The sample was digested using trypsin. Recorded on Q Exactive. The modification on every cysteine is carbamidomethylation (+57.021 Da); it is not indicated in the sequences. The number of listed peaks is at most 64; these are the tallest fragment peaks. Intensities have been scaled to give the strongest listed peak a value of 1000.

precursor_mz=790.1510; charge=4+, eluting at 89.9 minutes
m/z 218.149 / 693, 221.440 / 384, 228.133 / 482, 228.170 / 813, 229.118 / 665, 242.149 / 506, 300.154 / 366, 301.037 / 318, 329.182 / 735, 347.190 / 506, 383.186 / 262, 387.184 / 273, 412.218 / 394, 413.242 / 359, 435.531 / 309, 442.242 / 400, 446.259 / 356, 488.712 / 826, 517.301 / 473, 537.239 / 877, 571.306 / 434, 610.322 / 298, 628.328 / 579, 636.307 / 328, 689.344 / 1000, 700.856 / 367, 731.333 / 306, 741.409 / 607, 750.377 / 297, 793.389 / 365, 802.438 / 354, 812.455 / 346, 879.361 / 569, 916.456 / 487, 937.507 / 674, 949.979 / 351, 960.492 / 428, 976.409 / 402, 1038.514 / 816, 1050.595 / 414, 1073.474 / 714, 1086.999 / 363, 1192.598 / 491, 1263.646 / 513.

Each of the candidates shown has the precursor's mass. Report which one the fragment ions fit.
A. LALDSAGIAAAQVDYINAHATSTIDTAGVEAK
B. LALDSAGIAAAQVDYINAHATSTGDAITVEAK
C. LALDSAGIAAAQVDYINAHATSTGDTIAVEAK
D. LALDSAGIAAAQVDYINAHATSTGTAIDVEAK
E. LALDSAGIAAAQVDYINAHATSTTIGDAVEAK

Answer: E

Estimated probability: 0.99
Annotation:
218.149	y2
228.133	internal-QV
229.118	internal-LD
242.149	internal-AGI
300.154	internal-ALD
329.182	y3-H2O
347.190	y3
387.184	internal-ALDS
413.242	b4
446.259	y4
517.301	y5
571.306	b6
610.322	b7-H2O
628.328	b7
689.344	y7
700.856	y14++
741.409	b8
793.389	y16++
802.438	y8
812.455	b9
1038.514	y20++
1192.598	y12
1263.646	y13